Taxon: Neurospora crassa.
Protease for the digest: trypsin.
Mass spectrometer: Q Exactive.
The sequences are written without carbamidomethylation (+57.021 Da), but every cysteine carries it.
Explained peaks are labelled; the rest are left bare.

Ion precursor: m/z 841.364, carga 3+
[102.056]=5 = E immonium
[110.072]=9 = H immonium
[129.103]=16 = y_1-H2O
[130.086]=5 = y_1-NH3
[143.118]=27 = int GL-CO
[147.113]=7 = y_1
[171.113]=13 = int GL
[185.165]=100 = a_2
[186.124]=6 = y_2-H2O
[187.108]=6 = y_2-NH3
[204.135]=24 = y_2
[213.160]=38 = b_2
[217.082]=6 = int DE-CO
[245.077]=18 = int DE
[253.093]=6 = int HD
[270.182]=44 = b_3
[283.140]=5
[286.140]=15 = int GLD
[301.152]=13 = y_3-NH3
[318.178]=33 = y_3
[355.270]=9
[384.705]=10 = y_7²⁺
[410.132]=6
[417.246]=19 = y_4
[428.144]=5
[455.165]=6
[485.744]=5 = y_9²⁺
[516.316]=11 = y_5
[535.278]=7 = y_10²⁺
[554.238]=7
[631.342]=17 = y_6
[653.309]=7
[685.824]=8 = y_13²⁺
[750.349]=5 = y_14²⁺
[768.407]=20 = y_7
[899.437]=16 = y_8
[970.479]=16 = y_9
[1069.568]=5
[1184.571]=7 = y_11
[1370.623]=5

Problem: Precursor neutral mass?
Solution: Mass (neutral) 2521.070 Da, computed as (m/z − 1.00728) × 3.

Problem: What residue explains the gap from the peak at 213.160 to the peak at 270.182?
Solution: Between the peaks lies a gap of 57.022, matching glycine (G), for which the residue mass is 57.021.

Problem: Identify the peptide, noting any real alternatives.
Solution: LVGLDENS(+79.97)DEGEDVAMHDVVNGK, very high

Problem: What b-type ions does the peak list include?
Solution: b2 and b3.

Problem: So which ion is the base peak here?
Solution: mz=185.165; ion=a_2; description=the first 2 residues (LV), charge 1+, minus CO

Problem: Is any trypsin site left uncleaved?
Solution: No, none.